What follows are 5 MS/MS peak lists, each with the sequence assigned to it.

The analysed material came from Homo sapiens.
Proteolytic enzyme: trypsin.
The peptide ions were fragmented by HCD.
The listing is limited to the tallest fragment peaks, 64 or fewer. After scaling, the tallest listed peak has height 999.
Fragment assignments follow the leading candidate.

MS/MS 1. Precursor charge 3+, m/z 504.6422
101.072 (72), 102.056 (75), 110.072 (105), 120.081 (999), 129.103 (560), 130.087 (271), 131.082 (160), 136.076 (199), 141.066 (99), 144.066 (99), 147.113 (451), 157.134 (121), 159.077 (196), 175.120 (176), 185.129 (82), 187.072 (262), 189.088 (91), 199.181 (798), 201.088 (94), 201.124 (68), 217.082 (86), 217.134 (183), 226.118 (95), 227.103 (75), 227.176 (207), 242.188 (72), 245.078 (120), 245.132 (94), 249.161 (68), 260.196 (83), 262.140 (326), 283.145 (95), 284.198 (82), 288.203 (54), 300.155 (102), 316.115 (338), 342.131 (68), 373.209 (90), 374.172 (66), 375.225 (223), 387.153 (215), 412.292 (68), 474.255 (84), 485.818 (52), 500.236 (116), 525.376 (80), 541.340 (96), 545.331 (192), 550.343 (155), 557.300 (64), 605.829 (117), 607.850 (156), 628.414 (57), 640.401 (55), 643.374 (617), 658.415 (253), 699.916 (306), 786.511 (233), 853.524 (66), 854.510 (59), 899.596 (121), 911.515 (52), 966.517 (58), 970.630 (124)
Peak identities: y(1) +K 147.113, y(2) +D 262.140, y(3) +L 375.225, y(5) +GI 545.331, y(6) +L 658.415, y(7) +K 786.511, y(8) +L 899.596, y(9) +A 970.630, y(9)++ 485.818, y(10)++ +E 550.343, y(11)++ +D 607.850, y(12)++ +A 643.374, y(13)++ +L 699.916, b(2) +IL 227.176, y(1)-H2O 129.103, y(1)-NH3 130.087, y(6)-H2O 640.401, y(10)-H2O++ 541.340, a(2) 199.181, internal-LA-CO 157.134, internal-AD-CO 159.077, internal-LA 185.129, internal-AD 187.072, internal-EA 201.088, internal-DE-CO 217.082, internal-LK 242.188, internal-DE 245.078, internal-LGI 284.198, internal-LAD 300.155, internal-ADE 316.115, internal-ADEA 387.153, internal-LKLG 412.292, E immonium 102.056
Sequences that fit:
  ILADEALKLGILDK (secure)
Mods: none; Molecular formula: C69H122N16O21; Calculated monoisotopic mass: 1510.8970 Da; Order not shown by the fragments: G10-I11

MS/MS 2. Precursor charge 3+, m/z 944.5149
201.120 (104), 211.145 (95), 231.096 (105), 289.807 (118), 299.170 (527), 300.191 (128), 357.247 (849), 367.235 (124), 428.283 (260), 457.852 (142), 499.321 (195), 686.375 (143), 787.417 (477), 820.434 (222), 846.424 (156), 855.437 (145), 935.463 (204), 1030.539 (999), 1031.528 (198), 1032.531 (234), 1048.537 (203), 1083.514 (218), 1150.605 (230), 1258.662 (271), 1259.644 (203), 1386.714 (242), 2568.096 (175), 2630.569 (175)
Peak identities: y(3) +PLK 357.247, y(4) +A 428.283, y(6) +EE 686.375, y(7) +T 787.417, y(10) +SGV 1030.539, y(12) +DL 1258.662, y(14) +GA 1386.714, b(3) +SVL 300.191, internal-PL 211.145, internal-TE 231.096, internal-LGQ 299.170
Sequences that fit:
  SVLGQLGITKVFSNGADLSGVTEEAPLK as its M+1 isotope (probable)
Mods: none; Molecular formula: C125H208N32O42; Calculated monoisotopic mass: 2829.5124 Da; Order not shown by the fragments: S1-L3, G4-N14, G15-A16, D17-L18, S19-V21, P26-K28

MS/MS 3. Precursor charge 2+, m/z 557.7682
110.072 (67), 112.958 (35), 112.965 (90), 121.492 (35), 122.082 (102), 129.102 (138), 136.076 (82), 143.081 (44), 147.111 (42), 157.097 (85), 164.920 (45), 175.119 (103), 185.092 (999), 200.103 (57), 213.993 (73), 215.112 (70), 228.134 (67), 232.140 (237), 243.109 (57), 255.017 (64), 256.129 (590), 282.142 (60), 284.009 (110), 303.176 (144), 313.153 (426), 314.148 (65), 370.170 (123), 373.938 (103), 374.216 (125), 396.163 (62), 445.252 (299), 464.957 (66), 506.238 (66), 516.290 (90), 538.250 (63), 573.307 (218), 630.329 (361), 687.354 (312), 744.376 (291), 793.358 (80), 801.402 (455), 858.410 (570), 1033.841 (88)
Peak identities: y(1) +R 175.119, y(2) +G 232.140, y(3) +A 303.176, y(4) +A 374.216, y(5) +A 445.252, y(6) +A 516.290, y(7) +G 573.307, y(8) +G 630.329, y(9) +G 687.354, y(10) +G 744.376, y(11) +G 801.402, y(12) +G 858.410, b(4) 314.148, y(2)-NH3 215.112, internal-AA 143.081, internal-AAG 200.103, internal-AGGG 243.109
Sequences that fit:
  (carb)-AAAGGGGGGAAAAGR (probable)
Mods: carbamylation on the N-terminus; Molecular formula: C42H71N19O17; Calculated monoisotopic mass: 1113.5275 Da; Order not shown by the fragments: A1-A3

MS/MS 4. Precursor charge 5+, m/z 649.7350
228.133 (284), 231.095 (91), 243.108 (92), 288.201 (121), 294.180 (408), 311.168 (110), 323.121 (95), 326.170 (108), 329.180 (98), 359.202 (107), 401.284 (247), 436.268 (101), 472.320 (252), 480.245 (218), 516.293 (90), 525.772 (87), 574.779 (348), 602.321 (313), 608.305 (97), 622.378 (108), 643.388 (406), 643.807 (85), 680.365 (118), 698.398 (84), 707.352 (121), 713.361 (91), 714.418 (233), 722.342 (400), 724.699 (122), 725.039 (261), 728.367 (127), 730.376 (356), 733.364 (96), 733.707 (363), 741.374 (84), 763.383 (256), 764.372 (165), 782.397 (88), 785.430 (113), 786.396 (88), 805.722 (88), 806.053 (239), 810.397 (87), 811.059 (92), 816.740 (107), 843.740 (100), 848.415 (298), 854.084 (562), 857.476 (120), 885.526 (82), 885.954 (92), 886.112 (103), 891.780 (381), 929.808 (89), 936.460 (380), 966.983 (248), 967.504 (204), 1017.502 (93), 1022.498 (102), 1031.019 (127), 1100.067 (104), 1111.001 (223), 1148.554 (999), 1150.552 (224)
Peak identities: y(2) +FK 294.180, y(4) +GE 480.245, y(5) +Q 608.305, y(6) +N 722.342, y(8) +TL 936.460, y(10) +PD 1148.554, y(10)++ 574.779, y(13)++ +LGH 728.367, y(17)++ 966.983, y(18)++ +Q 1031.019, y(19)+++ +H 733.364, y(20)+++ +F 782.397, y(22)+++ +NT 854.084, y(23)+++ +I 891.780, b(2) +NI 228.133, y(18)-NH3++ 1022.498, b(15)-H2O++ 885.954, a(3) 329.180, internal-KLGH 436.268
Sequences that fit:
  NIETIINTFHQYSVKLGHPDTLNQGEFK as its M+1 isotope (probable)
Mods: none; Molecular formula: C146H223N39O45; Calculated monoisotopic mass: 3242.6360 Da; Order not shown by the fragments: N1-I2, E3-I5, N7-T8, Y12-K15, L16-H18, P19-D20, T21-L22, G25-E26, F27-K28

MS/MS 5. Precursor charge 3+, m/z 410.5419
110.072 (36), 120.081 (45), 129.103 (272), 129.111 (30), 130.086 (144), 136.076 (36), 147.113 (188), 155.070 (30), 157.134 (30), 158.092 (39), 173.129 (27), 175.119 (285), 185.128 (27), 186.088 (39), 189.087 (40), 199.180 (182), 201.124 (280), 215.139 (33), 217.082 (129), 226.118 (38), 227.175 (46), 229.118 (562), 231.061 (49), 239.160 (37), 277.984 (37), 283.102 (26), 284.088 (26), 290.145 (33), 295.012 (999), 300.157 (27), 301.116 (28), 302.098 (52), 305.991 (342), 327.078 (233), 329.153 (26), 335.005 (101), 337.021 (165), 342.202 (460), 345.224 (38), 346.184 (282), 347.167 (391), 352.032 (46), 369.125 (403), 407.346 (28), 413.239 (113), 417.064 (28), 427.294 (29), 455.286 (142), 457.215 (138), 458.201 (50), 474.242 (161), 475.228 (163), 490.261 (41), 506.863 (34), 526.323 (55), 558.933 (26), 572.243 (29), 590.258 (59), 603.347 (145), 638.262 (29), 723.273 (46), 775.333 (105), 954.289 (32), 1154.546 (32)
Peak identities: y(1) +R 175.119, y(2) +N(deam) 290.145, y(3) +G 347.167, y(4) +Q 475.228, y(5) +D 590.258, y(7) +AN 775.333, b(2) +VE 229.118, b(3) +I 342.202, b(4) +I 455.286, b(5) +A 526.323, y(1)-NH3 158.092, y(4)-H2O 457.215, y(4)-NH3 458.201, y(5)-H2O 572.243, a(2) 201.124, a(4) 427.294, internal-AND 301.116
Sequences that fit:
  VEIIANDQGN(deam)R (probable)
Mods: deamidation on N10; Molecular formula: C50H84N16O20; Calculated monoisotopic mass: 1228.6048 Da; Order not shown by the fragments: V1-E2